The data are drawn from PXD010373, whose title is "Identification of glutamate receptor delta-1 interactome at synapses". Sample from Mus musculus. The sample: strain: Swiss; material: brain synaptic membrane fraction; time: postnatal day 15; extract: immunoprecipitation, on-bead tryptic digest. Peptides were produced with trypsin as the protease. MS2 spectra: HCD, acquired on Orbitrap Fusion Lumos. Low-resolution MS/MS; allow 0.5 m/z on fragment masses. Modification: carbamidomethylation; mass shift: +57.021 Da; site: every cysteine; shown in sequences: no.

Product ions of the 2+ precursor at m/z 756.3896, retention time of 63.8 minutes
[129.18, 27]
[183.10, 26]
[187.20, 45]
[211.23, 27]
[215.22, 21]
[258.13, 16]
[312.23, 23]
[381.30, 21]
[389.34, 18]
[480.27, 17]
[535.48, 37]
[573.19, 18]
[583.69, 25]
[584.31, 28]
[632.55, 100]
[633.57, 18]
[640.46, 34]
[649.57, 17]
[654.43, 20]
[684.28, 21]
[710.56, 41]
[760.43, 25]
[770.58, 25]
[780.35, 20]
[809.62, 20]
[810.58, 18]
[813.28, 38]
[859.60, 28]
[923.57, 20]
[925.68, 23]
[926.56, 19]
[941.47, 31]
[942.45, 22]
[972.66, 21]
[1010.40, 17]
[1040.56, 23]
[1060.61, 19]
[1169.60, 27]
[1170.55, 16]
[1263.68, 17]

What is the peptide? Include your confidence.
TLQEVQEGFVFSK, probability 99%

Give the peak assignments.
381.30 is y3; 480.27 is y4; 684.28 is y6; 813.28 is y7; 941.47 is y8; 1040.56 is y9; 1169.60 is y10; 649.57 is y11++; 215.22 is b2; 129.18 is y1-H2O; 923.57 is y8-H2O; 640.46 is y11-H2O++; 187.20 is a2; 942.45 is y8 iso1; 1170.55 is y10 iso1

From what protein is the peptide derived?
Lysosomal-trafficking regulator (Lyst, P97412), residues 381 to 393.

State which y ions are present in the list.
y3, y4, y6, y7, y8, y9, y10 and y11.